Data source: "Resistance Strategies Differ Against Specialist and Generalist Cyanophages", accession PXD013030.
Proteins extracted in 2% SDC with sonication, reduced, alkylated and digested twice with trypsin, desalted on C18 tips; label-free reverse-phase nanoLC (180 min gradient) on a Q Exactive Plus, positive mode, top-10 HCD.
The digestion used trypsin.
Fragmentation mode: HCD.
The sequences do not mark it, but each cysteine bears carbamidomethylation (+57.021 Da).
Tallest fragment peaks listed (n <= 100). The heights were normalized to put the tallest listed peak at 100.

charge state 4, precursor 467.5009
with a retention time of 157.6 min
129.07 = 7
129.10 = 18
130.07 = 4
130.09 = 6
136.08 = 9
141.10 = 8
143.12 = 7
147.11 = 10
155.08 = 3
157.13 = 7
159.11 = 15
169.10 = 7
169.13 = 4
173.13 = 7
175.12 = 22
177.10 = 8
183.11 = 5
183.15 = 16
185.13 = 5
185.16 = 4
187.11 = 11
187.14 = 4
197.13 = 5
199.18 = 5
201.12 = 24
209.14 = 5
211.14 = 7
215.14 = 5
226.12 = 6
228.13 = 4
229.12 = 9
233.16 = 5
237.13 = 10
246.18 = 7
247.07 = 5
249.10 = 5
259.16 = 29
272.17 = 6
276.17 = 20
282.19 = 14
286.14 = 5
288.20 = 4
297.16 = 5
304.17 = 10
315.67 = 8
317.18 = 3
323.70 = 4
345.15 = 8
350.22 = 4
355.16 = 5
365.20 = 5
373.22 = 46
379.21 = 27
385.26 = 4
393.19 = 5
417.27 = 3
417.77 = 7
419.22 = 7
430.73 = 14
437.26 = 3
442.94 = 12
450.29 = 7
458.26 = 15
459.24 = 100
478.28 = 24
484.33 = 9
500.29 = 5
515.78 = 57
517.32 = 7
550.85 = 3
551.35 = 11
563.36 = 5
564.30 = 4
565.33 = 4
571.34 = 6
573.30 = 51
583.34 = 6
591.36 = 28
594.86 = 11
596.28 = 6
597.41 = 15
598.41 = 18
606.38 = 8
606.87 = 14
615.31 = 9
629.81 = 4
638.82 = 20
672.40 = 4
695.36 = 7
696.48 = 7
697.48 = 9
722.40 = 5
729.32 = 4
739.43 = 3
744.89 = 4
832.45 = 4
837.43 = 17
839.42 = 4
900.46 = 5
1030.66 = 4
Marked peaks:
mz,ion
159.11,int SV-CO
169.10,int SV-H2O
175.12,y1
187.11,int SV
201.12,int DL-CO
209.14,int HV-CO
229.12,int DL
237.13,int HV
247.07,int MD
259.16,y4²⁺
286.14,int DLG
350.22,int HVL
373.22,y6²⁺
379.21,b3
419.22,b7²⁺
430.73,y7²⁺
459.24,y8²⁺
478.28,b4
500.29,y4-NH3
515.78,y9²⁺
517.32,y4
563.36,a5
564.30,y10-H2O²⁺
573.30,y10²⁺
591.36,b5
629.81,y11-H2O²⁺
638.82,y11²⁺
695.36,y12²⁺
722.40,b6
744.89,y13²⁺
837.43,b7
900.46,y8-NH3
Top hit: LQHVLMDLGDLDSVRR
ID confidence: secure, 99%
Alternatives: none close
Calculated monoisotopic mass: 1865.9782 Da
Intensity explained: 54%
Backbone bonds with an ion: 10 of 15
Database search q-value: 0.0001
Measured neutral mass: 1865.974 Da
Residues the ladder does not order: L1-H3, L11-D12, S13-R15